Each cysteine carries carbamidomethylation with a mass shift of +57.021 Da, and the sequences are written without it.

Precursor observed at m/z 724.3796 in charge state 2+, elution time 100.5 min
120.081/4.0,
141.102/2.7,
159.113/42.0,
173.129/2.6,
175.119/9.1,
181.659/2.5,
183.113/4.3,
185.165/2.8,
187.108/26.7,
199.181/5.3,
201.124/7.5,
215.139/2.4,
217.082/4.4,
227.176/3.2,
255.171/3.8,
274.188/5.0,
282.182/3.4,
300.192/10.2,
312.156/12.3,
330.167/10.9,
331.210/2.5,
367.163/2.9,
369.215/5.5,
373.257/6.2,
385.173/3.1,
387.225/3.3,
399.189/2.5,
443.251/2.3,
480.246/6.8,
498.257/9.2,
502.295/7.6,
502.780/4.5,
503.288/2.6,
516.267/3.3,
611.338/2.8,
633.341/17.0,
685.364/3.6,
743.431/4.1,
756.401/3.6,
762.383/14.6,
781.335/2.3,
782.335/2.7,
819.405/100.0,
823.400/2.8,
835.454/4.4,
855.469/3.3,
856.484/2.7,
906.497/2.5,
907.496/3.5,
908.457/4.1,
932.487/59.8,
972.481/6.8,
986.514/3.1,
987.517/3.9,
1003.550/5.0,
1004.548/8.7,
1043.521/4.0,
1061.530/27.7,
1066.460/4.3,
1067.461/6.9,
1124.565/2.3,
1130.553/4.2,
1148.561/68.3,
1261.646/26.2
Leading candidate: SVLSELGEMEVVR, probability 99%
Modifications: none
Molecular formula: C61H106N16O22S
Precursor mass error: +4.0 ppm
Intensity explained: 79%
Bond coverage: 11 of 12
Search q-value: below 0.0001
Protein's organism: Mycobacterium tuberculosis
Neutral mass: 1446.745 Da
Interpreted peaks: 159.113 [a2] | 173.129 [internal LS-CO] | 175.119 [y1] | 183.113 [internal LS-H2O] | 187.108 [b2] | 201.124 [internal LS] | 217.082 [internal SE] | 274.188 [y2] | 282.182 [b3-H2O] | 300.192 [b3] | 312.156 [internal LSE-H2O] | 330.167 [internal LSE] | 369.215 [b4-H2O] | 373.257 [y3] | 387.225 [b4] | 443.251 [internal LSEL] | 498.257 [b5-H2O] | 502.295 [y4] | 516.267 [b5] | 611.338 [b6-H2O] | 633.341 [y5] | 762.383 [y6] | 819.405 [y7] | 932.487 [y8] | 1043.521 [y9-H2O] | 1061.530 [y9] | 1130.553 [y10-H2O] | 1148.561 [y10] | 1261.646 [y11]
Likely interfering peptide: WDHVQDIGDVPAFELDAIK, 3+, precursor 723.36. Ions: 835.454 [y7] | 906.497 [y8] | 1003.550 [y9] | 1066.460 [b9]

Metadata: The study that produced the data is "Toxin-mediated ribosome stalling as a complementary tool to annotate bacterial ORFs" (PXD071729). The sample analysed here came from Mycobacterium tuberculosis H37Rv. Digestion of the proteins employed trypsin. The mass spectrometer used for acquisition was Orbitrap Eclipse.